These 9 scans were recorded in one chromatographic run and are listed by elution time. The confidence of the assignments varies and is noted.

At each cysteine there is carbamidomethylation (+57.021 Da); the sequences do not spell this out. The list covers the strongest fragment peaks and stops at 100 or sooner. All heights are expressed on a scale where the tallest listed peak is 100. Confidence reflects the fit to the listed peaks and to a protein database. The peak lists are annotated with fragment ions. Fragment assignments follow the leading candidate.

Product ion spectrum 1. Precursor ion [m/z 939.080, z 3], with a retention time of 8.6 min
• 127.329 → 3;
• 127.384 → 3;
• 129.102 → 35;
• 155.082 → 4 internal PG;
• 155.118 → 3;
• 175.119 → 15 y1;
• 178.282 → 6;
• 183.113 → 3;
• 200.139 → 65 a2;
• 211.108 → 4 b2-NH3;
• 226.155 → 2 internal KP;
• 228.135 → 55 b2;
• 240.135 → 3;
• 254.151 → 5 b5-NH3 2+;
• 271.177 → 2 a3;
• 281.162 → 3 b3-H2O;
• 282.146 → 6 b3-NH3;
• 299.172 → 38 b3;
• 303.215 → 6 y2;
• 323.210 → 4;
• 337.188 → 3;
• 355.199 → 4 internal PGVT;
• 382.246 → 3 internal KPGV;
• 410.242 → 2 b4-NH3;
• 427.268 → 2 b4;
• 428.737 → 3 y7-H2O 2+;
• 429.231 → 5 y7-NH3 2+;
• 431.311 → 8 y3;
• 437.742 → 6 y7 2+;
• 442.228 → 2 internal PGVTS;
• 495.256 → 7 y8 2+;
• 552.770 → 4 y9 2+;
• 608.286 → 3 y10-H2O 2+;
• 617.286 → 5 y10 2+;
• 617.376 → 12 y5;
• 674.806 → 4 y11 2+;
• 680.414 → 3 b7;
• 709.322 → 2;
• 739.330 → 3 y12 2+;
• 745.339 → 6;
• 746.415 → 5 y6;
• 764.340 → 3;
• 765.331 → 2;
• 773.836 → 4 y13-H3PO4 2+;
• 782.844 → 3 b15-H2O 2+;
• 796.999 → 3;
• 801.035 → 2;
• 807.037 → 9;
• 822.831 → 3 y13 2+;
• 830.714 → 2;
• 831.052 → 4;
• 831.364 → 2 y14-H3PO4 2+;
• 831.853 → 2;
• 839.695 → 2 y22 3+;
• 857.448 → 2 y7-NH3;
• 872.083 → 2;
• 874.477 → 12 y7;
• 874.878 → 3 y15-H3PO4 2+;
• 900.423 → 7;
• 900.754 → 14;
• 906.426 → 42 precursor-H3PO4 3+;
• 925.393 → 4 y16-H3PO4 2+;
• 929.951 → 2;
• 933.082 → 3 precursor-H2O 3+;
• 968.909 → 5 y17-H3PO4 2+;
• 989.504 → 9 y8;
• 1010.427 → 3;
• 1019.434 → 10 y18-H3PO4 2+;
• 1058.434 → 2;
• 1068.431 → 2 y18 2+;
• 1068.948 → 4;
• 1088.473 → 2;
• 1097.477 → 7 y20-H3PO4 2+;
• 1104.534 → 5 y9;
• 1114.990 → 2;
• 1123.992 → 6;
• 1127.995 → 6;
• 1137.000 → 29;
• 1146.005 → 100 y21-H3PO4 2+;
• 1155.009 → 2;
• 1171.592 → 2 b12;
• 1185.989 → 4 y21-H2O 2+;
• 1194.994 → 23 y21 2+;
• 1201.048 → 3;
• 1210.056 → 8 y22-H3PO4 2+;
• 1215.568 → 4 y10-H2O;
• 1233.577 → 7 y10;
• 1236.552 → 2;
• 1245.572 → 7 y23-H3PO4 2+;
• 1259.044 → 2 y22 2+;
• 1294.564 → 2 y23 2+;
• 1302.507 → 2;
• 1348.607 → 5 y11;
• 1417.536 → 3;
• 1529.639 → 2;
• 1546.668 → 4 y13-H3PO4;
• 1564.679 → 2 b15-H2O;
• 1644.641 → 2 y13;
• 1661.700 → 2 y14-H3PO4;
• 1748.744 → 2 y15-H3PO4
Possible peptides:
* NLAKPGVTSTSDS[Phospho]EDEDDQEGEKKR: fairly confident, 95%
Elemental formula: C109H180N33O52P
Calculated monoisotopic mass: 2814.2193 Da
Share of listed intensity explained: 75%
Neutral mass: 2814.218 Da

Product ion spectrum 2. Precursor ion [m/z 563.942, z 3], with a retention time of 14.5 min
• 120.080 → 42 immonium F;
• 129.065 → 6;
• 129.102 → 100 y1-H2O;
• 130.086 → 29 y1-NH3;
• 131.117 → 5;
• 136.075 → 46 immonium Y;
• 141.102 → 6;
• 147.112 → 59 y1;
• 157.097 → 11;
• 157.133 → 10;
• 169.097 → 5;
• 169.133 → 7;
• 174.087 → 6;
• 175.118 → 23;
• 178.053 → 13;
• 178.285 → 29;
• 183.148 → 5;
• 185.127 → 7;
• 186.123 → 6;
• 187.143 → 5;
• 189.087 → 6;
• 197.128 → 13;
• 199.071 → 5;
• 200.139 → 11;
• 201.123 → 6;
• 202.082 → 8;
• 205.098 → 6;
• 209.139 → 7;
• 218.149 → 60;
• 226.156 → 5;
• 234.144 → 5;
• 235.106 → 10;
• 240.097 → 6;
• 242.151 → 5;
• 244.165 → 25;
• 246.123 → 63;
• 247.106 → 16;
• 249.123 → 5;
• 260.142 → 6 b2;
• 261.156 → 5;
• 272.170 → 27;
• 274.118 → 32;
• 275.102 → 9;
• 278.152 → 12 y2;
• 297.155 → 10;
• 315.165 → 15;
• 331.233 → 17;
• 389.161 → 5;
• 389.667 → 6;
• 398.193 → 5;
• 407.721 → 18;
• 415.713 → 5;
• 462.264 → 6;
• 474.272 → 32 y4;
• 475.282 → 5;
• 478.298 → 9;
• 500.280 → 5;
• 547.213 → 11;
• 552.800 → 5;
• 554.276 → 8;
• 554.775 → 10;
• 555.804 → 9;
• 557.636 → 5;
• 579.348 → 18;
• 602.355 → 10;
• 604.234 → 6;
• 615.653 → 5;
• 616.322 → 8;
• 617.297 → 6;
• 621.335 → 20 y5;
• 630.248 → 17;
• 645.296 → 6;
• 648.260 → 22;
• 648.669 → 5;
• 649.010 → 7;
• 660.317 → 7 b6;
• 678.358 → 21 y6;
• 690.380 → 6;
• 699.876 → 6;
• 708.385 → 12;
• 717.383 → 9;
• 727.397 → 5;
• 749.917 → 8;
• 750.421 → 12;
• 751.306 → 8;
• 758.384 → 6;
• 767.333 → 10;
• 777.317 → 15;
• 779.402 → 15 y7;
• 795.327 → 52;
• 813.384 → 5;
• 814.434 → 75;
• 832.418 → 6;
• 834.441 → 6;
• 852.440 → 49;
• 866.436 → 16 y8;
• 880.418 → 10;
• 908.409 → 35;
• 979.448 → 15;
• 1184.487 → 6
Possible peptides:
* MKQQGSYSTGFPVMK isolated at M+1: confident, 99%
Elemental formula: C74H117N19O22S2
Calculated monoisotopic mass: 1687.8062 Da
Share of listed intensity explained: 27%
Neutral mass: 1688.804 Da (M+1 peak)

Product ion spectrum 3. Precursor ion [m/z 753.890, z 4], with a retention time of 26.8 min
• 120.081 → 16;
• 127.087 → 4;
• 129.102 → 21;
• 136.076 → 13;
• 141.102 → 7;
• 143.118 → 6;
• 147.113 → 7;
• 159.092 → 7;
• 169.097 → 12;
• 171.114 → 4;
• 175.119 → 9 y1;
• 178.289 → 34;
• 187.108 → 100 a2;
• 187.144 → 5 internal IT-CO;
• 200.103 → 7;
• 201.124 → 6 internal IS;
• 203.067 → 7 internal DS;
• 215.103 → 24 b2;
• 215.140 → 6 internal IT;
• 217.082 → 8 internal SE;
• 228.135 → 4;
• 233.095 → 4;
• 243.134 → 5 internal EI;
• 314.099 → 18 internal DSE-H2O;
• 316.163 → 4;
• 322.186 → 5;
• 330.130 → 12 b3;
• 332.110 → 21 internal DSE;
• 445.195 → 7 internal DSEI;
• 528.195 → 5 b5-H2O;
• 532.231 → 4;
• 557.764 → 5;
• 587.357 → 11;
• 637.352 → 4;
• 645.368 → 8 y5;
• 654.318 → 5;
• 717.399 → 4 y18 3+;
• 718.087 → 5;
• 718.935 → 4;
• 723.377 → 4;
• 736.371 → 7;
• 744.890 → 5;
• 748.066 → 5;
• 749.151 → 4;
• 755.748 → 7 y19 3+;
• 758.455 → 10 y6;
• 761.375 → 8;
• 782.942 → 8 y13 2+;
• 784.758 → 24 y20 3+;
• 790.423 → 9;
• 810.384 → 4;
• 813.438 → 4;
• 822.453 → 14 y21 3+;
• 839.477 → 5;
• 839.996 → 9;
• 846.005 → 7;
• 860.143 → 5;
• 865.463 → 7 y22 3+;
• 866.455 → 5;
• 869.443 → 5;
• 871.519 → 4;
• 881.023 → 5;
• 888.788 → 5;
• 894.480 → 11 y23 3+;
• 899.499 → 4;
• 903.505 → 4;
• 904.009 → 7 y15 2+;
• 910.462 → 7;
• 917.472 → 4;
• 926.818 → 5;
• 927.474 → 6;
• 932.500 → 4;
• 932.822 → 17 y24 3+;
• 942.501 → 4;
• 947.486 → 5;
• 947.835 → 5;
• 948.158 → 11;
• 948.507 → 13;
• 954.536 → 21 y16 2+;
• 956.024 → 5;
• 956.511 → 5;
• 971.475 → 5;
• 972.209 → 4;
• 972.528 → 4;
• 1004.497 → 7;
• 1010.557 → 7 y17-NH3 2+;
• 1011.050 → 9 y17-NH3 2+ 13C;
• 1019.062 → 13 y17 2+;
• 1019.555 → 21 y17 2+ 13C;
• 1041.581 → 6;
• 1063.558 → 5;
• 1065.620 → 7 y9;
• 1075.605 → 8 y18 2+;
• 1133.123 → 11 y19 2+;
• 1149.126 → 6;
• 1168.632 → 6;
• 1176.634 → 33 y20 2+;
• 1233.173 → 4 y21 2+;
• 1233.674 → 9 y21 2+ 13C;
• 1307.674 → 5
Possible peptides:
* DVDSEISDLETEIENKKGHIITLQQR isolated at M+2: confident, 99%
Elemental formula: C127H212N36O48
Calculated monoisotopic mass: 3009.5255 Da
Share of listed intensity explained: 54%
Neutral mass: 3011.531 Da (M+2 peak)

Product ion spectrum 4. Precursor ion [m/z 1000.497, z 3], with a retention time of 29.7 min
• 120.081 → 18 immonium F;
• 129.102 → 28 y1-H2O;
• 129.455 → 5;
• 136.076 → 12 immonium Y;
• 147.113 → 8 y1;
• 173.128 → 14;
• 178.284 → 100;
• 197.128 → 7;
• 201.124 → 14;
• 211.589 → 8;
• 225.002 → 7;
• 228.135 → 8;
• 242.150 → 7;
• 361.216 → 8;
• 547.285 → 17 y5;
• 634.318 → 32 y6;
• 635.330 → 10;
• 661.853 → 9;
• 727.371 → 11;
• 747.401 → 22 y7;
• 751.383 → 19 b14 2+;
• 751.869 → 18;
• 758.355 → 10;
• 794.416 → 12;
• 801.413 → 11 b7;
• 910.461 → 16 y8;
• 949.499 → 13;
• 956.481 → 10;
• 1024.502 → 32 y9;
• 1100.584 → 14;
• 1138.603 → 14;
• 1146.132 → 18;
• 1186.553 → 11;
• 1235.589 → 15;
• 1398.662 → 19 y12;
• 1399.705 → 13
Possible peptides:
* FPEDALKNLASLSDVCTINYISGNTQK isolated at M+1: leaning, 70%
* FPEDALKN[Deamidated]LASLSDVCTINYISGNTQK: doubtful, 20%
Neutral mass: 2998.469 Da (M+1 peak)

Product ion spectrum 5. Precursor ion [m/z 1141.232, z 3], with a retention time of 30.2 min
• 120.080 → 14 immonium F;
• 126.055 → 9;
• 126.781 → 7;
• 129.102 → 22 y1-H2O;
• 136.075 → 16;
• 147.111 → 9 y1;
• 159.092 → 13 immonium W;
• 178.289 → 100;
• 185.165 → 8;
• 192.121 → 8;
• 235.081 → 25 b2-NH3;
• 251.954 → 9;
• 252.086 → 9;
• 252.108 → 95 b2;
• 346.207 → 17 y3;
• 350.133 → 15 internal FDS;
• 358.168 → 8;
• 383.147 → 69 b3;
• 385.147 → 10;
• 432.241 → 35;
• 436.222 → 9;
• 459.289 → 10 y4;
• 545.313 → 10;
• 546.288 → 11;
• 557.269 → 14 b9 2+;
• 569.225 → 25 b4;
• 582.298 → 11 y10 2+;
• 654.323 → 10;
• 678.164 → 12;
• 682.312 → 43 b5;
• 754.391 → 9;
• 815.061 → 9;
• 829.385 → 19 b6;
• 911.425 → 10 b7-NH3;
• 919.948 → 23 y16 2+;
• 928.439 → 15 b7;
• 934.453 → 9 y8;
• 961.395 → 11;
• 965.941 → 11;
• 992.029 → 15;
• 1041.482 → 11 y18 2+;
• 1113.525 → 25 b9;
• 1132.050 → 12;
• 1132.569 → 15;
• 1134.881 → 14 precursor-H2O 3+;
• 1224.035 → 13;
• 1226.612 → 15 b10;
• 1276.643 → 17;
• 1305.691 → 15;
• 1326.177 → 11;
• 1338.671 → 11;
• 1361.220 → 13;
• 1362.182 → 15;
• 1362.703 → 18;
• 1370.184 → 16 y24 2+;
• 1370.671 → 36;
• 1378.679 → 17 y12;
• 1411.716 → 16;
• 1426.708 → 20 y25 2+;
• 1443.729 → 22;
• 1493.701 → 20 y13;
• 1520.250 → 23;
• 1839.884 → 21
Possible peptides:
* NHMWIFVNALIENPTFDSQTKENMTLQAK isolated at M+1: fairly confident, 95%
Elemental formula: C152H234N40O46S2
Calculated monoisotopic mass: 3419.6642 Da
Share of listed intensity explained: 51%
Neutral mass: 3420.674 Da (M+1 peak)

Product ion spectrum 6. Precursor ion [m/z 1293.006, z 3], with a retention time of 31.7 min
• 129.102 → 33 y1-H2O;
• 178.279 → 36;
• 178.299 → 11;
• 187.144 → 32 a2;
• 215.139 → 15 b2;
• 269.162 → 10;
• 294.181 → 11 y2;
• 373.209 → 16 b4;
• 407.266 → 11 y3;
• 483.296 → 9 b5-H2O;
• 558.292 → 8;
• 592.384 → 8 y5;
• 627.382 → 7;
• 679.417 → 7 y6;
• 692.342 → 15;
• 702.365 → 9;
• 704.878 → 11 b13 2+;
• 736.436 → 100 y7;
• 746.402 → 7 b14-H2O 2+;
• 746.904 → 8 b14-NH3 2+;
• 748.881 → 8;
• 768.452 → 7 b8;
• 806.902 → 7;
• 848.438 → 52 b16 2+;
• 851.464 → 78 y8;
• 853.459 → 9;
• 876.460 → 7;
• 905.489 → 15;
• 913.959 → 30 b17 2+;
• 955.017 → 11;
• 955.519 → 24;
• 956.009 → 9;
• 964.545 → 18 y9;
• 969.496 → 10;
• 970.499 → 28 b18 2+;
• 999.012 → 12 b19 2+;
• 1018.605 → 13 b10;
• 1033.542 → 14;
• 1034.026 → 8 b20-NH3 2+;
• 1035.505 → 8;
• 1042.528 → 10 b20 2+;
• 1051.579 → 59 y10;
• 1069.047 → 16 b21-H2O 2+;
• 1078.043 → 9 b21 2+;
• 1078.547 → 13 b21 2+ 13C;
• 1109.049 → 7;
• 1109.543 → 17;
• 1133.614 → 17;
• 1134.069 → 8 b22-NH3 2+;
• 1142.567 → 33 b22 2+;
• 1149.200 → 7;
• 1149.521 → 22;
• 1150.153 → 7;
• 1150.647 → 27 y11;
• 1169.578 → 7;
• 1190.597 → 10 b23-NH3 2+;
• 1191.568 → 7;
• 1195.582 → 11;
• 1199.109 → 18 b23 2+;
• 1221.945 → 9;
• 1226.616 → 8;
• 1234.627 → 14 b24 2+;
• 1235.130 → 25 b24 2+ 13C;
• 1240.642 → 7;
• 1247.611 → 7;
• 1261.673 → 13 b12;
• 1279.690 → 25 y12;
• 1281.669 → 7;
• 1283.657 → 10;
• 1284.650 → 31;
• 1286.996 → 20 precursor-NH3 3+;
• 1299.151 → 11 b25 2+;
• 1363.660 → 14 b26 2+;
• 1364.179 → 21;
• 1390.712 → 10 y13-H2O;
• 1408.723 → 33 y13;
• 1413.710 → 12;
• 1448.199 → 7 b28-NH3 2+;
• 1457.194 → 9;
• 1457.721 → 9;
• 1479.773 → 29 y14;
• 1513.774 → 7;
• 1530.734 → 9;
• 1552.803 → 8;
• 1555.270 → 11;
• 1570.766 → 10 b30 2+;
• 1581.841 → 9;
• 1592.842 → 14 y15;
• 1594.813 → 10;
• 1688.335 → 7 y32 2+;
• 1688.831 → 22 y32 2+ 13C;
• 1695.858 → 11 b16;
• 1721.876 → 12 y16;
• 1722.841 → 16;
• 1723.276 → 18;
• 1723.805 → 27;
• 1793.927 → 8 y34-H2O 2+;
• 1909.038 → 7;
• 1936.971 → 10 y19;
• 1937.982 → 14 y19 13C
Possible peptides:
* TIGTKPVAHIDQFTADMLGSAELAEEVSLN[Deamidated]GSGKLFK isolated at M+1: fairly confident, 90%
Elemental formula: C171H275N43O57S
Calculated monoisotopic mass: 3874.9663 Da
Share of listed intensity explained: 64%
Neutral mass: 3875.996 Da (M+1 peak)

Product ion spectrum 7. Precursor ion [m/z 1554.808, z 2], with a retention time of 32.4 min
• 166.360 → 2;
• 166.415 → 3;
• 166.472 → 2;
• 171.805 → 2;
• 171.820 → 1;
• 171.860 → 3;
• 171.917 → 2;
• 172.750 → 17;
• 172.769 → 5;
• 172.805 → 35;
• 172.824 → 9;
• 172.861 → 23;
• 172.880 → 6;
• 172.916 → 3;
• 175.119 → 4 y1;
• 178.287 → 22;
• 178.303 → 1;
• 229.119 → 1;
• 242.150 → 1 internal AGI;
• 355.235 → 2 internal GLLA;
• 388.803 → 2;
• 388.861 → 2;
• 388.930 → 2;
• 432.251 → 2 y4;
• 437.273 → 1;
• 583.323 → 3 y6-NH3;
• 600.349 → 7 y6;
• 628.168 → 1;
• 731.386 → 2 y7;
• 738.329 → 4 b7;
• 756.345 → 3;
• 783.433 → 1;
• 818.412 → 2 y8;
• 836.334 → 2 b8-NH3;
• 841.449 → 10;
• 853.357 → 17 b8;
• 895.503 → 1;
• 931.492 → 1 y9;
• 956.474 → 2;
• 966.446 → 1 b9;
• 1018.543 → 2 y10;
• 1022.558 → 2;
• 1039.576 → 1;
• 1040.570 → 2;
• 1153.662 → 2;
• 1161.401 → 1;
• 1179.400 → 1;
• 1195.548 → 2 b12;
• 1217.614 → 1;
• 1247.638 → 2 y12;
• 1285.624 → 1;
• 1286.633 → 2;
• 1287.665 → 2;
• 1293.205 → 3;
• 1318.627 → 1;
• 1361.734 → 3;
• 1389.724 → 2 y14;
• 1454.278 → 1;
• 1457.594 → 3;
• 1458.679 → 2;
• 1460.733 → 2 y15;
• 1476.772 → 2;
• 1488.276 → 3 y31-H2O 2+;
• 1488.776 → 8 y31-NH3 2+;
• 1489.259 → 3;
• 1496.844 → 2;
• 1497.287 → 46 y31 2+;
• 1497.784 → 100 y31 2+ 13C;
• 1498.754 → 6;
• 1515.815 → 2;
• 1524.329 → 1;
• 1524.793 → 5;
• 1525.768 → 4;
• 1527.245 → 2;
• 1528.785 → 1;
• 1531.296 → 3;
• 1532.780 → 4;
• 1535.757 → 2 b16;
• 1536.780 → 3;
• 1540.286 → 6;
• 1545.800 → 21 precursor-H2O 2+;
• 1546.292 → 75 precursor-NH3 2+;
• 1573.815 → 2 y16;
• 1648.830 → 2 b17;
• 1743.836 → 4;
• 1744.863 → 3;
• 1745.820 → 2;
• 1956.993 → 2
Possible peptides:
* DSQGHGRDLSAAGIGLLAAATQSLSMPASLGR: fairly confident, 90%
Elemental formula: C129H218N42O45S
Calculated monoisotopic mass: 3107.5782 Da
Share of listed intensity explained: 56%
Neutral mass: 3107.601 Da

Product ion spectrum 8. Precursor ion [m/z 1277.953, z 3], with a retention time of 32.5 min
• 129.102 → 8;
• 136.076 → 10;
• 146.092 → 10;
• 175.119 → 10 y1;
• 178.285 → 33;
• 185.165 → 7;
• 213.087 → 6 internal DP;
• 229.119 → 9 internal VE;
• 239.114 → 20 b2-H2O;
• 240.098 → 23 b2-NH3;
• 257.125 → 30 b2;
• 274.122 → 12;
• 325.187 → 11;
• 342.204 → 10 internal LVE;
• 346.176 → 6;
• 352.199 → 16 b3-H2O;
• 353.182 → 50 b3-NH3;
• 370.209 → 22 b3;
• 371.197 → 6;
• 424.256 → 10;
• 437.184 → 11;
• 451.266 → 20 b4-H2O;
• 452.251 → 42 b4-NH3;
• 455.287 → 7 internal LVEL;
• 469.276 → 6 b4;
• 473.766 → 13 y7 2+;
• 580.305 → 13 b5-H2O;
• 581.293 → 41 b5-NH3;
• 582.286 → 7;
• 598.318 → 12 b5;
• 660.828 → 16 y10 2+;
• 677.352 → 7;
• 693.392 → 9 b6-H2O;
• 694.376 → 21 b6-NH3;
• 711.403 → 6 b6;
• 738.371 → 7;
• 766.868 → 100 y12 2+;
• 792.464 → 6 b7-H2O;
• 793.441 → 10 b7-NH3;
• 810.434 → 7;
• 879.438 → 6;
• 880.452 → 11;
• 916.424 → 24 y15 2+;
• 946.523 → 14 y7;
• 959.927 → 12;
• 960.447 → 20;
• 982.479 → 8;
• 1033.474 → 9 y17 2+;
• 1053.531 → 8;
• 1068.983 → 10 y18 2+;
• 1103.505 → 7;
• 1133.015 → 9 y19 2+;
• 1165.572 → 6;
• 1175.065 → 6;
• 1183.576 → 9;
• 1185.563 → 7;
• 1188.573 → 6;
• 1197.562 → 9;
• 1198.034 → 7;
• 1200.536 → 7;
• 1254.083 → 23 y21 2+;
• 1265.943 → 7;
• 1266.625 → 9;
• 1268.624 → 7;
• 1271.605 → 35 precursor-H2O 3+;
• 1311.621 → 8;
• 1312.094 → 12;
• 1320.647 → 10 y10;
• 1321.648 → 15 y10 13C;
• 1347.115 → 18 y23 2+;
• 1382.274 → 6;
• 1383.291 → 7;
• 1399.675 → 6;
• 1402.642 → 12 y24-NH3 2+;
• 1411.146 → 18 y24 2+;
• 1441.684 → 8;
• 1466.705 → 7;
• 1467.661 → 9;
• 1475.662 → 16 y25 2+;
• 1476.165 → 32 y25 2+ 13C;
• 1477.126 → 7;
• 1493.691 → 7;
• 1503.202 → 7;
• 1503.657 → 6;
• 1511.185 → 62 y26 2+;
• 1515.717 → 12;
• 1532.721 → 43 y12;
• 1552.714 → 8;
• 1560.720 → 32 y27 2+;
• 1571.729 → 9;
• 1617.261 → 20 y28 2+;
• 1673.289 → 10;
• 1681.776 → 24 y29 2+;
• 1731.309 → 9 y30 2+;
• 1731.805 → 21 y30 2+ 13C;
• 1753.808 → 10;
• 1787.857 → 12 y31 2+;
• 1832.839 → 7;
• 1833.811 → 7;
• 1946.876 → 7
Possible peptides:
* QQLVELVAEQADLEQAFSPSDPDCVDRLLQCTR isolated at M+1: confident, 99%
Elemental formula: C161H260N46O58S2
Calculated monoisotopic mass: 3829.8251 Da
Share of listed intensity explained: 68%
Neutral mass: 3830.837 Da (M+1 peak)

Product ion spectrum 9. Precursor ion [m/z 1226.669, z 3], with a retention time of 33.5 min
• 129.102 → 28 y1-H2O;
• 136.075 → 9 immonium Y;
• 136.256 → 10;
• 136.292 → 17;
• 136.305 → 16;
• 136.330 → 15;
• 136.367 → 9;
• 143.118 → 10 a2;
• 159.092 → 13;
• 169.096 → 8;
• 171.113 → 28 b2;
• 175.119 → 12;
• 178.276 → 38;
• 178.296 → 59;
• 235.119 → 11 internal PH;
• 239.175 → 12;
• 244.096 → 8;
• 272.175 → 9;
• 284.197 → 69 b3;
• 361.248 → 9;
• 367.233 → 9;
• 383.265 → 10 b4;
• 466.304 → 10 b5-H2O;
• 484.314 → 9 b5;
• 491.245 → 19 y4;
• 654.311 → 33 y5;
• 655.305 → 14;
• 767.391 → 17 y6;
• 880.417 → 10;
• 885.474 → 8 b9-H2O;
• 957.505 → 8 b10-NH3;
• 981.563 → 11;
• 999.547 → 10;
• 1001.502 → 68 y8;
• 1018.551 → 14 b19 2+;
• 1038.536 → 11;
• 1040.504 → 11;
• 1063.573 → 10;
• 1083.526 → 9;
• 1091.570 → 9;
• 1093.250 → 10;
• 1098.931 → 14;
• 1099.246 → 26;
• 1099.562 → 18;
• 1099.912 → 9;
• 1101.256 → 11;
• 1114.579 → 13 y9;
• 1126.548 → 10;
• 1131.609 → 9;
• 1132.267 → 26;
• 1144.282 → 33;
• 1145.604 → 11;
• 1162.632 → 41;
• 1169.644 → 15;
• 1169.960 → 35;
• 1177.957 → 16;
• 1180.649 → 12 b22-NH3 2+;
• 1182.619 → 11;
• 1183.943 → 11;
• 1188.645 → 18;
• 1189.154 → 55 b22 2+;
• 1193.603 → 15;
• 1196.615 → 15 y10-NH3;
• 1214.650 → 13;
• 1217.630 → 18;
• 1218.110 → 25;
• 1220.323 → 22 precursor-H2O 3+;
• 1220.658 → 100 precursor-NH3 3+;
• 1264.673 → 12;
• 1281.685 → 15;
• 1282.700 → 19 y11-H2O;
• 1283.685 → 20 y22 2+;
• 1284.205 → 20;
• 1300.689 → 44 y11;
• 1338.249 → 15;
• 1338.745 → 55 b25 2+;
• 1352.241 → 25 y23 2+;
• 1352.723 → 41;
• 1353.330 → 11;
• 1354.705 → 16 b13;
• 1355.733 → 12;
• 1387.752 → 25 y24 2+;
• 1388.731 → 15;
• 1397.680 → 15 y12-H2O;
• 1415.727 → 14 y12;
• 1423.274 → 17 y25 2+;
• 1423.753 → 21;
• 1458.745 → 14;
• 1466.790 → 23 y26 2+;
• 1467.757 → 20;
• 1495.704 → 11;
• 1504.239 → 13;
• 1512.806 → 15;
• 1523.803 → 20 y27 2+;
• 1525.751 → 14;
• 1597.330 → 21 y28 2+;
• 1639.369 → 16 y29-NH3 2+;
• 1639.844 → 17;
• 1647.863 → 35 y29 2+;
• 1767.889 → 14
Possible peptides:
* VALVTFNSAAHN[Deamidated]KPSLIRDLLDSVLPHLYNETK isolated at M+1: fairly confident, 90%
Elemental formula: C166H266N44O50
Calculated monoisotopic mass: 3675.9624 Da
Share of listed intensity explained: 48%
Neutral mass: 3676.985 Da (M+1 peak)

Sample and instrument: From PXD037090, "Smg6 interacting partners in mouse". Taxon: Mus musculus. Sample details: material: chromatoid body from testis; genotype: control (Smg6 floxed, Ngn3-Cre negative); extract: DDX4 immunoprecipitation (chromatoid body isolation). Enzyme: trypsin. The instrument was LTQ Orbitrap Elite, and the fragmentation method was HCD.